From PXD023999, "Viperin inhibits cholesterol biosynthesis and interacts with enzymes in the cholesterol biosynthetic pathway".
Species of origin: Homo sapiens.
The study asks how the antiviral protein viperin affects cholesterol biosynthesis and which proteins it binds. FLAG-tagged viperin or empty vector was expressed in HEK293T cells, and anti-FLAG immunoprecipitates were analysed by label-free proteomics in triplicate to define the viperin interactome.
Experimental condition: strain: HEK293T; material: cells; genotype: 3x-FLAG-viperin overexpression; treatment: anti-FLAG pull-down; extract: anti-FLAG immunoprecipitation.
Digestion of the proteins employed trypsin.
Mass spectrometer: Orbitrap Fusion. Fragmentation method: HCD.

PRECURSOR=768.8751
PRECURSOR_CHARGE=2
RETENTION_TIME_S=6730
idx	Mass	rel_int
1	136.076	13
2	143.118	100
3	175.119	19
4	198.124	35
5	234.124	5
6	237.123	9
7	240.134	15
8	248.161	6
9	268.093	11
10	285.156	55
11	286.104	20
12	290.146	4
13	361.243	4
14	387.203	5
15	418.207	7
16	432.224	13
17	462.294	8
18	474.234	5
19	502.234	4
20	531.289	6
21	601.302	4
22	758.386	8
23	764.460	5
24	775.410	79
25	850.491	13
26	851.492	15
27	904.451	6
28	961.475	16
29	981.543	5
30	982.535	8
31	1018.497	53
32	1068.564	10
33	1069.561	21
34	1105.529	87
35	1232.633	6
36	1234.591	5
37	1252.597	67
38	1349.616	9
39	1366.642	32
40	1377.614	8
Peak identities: 175.119 y1 +R, 290.146 y2 +D, 418.207 y3 +Q, 531.289 y4 +L, 775.410 y6 +PF, 904.451 y7 +E, 961.475 y8 +G, 1018.497 y9 +G, 1105.529 y10 +S, 1252.597 y11 +F, 1366.642 y12 +N, 285.156 b2 +[Carbamidomethyl]-IN, 432.224 b3 +F, 758.386 y6-17, 1234.591 y11-18, 1349.616 y12-17, 502.234 b4-17, 143.118 a1, 601.302 PFLQD internal
Possible peptides:
#1 [Carbamidomethyl]-INFSGGEPFLQDR (0.80)
#2 another sequence or form (0.20)
Measured neutral mass: 1535.736 Da